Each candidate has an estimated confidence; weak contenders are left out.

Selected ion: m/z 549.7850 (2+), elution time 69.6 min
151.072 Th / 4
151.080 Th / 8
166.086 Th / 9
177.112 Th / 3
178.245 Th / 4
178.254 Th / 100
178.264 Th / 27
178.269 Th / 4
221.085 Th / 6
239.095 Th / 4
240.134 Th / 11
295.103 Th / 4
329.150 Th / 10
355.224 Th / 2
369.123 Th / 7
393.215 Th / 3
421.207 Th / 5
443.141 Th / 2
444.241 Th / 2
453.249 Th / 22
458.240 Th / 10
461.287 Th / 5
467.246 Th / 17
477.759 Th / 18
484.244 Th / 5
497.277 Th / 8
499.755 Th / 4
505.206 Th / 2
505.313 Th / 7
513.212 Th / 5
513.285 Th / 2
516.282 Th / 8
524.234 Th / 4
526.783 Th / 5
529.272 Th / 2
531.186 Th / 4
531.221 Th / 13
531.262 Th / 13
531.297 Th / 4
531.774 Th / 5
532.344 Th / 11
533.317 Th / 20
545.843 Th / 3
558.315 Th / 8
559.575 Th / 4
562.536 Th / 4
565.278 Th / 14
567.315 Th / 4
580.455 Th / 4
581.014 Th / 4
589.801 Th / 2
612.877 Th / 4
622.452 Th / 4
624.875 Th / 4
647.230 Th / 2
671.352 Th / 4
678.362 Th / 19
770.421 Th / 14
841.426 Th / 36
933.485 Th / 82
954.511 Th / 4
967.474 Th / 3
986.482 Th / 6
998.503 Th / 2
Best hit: GSIYIHVYF - near certain, 99%
Modifications: none; Chemical formula: C55H75N11O13; Matched intensity: 42%; Protein match: Putative lipid scramblase CLPTM1 (CLPTM1, O96005); Precursor neutral mass: 1097.555 Da; Order taken from the database: G1-S2
Annotation:
m/z 166.086: y1
m/z 240.134: b3-H2O
m/z 329.150: y2
m/z 393.215: a4
m/z 421.207: b4
m/z 458.240: b8-H2O 2+
m/z 467.246: b8 2+
m/z 477.759: y7 2+
m/z 513.285: YIHV internal
m/z 516.282: b5-H2O
m/z 565.278: y4
m/z 671.352: b6
m/z 678.362: y5
m/z 770.421: b7
m/z 841.426: y6
m/z 933.485: b8
m/z 954.511: y7

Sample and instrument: Sampled organism(s): Homo sapiens. The sample: material: brain tumor tissue; clinical group: medulloblastoma; extract: HLA class I immunoprecipitation (W6/32). Data were acquired on peptides that had not been treated with a protease. The spectra come from Orbitrap Fusion Lumos, and fragmentation was by CID.